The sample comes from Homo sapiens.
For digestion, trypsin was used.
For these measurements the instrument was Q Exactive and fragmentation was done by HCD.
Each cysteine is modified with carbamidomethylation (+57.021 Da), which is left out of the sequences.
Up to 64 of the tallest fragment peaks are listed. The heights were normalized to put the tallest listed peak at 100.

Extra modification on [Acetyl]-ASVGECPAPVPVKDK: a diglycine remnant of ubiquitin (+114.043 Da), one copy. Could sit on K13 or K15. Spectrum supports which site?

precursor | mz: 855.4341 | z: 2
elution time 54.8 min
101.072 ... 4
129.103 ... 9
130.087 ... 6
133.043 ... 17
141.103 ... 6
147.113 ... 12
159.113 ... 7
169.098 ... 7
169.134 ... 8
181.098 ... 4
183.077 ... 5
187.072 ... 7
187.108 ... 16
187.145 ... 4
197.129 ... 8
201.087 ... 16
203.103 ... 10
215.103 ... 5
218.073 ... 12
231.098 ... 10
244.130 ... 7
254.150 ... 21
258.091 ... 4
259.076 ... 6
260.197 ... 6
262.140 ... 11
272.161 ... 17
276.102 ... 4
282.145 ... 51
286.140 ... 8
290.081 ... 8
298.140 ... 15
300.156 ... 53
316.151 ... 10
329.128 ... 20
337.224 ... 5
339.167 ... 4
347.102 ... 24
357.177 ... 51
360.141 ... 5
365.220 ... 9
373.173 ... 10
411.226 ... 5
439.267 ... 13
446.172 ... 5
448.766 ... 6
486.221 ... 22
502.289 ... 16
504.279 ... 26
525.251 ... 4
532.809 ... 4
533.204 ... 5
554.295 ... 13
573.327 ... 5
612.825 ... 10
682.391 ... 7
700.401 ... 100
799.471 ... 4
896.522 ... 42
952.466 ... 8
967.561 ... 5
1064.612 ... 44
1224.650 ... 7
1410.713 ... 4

The assignment to K13 agrees with y1 at 147.113 and y2 at 262.140, while the assignment to K15 does not. The modification is located at K13, i.e. [Acetyl]-ASVGECPAPVPVK[GG]DK.

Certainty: 0.99
Fragment annotation: y5 700.401, b3 300.156, b4 357.177, b3-H2O 282.145, y9 1064.612, y7 896.522, y3 504.279, int GEC 347.102, b5 486.221, int CPA 329.128, imm(C(cam)) 133.043, a3 272.161, b2 201.087, int SV 187.108, int PVK[GG]D 554.295, int PVK[GG] 439.267, y1 147.113, y2 262.140, y10^2 612.825, int SVGE 373.173, y1-H2O 129.103, int PAPV 365.220, int VGE 286.140, int PV-CO 169.134, int EC 290.081, int PV 197.129, y10 1224.650, y5-H2O 682.391, y2-H2O 244.130, int GE 187.072, int SV-CO 159.113, int PA 169.098, y1-NH3 130.087, int PA-CO 141.103, y7^2 448.766, b2-H2O 183.077, int VGEC 446.172, y8 967.561, b4-H2O 339.167, y9^2 532.809, int CP 258.091, y12 1410.713, y6 799.471